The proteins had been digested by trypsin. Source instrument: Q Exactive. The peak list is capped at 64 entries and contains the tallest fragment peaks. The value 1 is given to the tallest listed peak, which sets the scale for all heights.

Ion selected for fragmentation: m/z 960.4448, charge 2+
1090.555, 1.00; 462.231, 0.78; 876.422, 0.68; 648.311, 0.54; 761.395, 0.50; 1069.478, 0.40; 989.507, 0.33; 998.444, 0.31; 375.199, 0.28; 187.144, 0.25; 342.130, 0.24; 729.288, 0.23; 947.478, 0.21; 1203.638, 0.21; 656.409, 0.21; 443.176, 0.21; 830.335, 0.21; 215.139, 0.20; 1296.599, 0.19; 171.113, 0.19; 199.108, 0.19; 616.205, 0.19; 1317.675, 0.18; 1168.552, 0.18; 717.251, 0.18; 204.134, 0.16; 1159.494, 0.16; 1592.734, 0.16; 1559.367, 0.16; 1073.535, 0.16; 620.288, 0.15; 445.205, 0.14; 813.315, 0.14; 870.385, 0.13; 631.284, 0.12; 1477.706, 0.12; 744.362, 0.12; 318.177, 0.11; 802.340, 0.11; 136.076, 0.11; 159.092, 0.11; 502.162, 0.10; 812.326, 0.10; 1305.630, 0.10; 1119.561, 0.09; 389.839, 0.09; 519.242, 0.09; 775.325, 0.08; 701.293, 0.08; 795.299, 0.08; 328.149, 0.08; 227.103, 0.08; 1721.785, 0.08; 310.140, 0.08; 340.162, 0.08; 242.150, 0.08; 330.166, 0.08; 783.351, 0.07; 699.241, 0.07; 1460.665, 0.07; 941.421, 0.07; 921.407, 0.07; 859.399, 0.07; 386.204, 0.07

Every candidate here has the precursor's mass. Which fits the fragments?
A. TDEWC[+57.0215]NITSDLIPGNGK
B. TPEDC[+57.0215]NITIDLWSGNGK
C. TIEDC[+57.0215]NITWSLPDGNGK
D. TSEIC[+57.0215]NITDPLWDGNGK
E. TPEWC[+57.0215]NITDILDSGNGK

The peptide is TPEDC[+57.0215]NITIDLWSGNGK (B). In terms of matched b and y ions, the counts are 3 for A, 20 for B, 4 for C, 3 for D and 8 for E.

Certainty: 99%
Peak annotations: 204.134 [y2], 318.177 [y3], 375.199 [y4], 462.231 [y5], 648.311 [y6], 761.395 [y7], 876.422 [y8], 989.507 [y9], 1090.555 [y10], 1203.638 [y11], 1317.675 [y12], 1477.706 [y13], 1592.734 [y14], 1721.785 [y15], 199.108 [b2], 328.149 [b3], 443.176 [b4], 717.251 [b6], 830.335 [b7], 1159.494 [b10], 445.205 [y5-NH3], 631.284 [y6-NH3], 744.362 [y7-NH3], 859.399 [y8-NH3], 1073.535 [y10-NH3], 310.140 [b3-H2O], 699.241 [b6-H2O], 812.326 [b7-H2O], 813.315 [b7-NH3], 171.113 [a2], 802.340 [a7], 227.103 [int. PE], 330.166 [int. TID], 342.130 [int. PED], 502.162 [int. PEDC[+57.0215]], 616.205 [int. PEDC[+57.0215]N], 729.288 [int. PEDC[+57.0215]NI], 159.092 [imm(W)]
Looks chimeric with: TIMDYGAVAGASYTDEQK, 2+, precursor 960.44. Ions: 215.139 [b2], 519.242 [y4], 620.288 [y5], 783.351 [y6], 870.385 [y7], 941.421 [y8], 998.444 [y9], 1069.478 [y10], 1168.552 [y11], 1296.599 [y13]